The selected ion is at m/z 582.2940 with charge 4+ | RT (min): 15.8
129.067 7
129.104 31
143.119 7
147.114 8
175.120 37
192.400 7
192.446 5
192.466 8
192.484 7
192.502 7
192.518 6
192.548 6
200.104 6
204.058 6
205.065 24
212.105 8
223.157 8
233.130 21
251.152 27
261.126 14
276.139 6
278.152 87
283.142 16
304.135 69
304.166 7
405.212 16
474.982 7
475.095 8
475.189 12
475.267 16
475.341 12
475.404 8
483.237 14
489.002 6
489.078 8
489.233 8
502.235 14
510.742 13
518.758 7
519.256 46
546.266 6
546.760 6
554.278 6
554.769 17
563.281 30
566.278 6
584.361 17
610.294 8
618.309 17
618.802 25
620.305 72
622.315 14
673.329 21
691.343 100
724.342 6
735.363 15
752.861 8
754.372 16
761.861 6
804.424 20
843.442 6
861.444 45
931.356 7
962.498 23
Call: HLM[Oxidation]KNNPGQAQQTGLATNTER as its M+1 isotope (confidence 40%); alternatively HLM[Oxidation]KNNPGQAQQ[Deamidated]TGLATNTER (confidence 25%); alternatively HLM[Oxidation]KNNPGQAQ[Deamidated]QTGLATNTER (confidence 20%)
Precursor neutral mass: 2325.147 Da (M+1 peak)
Fragment assignments (first sequence):
691.343	y6
620.305	y5
519.256	y4
861.444	y8
175.120	y1
251.152	b2
962.498	y9
673.329	y6-H2O
804.424	y7
618.309	b11^2
283.142	int(PGQ)
754.372	b6
405.212	y3
502.235	y4-NH3
622.315	b5-H2O
223.157	a2
752.861	b14-NH3^2
212.105	int(NP)
518.758	b9^2
304.166	y2
200.104	int(QA)
843.442	y8-H2O
724.342	b13-NH3^2
554.278	b10^2
276.139	int(M[Oxidation]K)

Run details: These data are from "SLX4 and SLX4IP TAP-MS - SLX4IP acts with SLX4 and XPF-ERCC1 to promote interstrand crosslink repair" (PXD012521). The sample was taken from Homo sapiens. Conditions of this sample: strain: HEK293T; material: cells; genotype: stable expression of C-terminal SFB-tagged SLX4IP; treatment: mitomycin C; dose: 100 ng/ml; time: 24 h; extract: tandem affinity purification (streptavidin and S-protein beads). Protease: trypsin. Recorded with HCD fragmentation (instrument: Q Exactive).